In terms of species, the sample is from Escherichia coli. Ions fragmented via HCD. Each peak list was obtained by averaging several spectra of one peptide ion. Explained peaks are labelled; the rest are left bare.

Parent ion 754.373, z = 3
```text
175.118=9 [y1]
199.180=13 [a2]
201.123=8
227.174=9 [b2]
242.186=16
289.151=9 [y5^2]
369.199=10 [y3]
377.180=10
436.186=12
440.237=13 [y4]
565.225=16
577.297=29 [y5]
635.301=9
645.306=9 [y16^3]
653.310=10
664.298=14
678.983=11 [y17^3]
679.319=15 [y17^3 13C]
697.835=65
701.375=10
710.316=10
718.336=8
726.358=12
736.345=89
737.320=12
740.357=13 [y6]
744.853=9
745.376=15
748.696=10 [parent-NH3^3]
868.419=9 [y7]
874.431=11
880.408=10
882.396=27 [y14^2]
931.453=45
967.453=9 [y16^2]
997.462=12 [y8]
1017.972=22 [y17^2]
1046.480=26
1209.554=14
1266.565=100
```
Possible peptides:
#1 LLTGIH[+57.0215]NEDTIEQYHAHGR	favoured, 70%
#2 LLTGIHNE[+57.0215]DTIEQYHAHGR	outside chance, 15%
#3 LLTGIHNED[+57.0215]TIEQYHAHGR	outside chance, 15%
From protein: Argininosuccinate synthase (argG, P0A6E4); Protein positions: 307-325; Species: Escherichia coli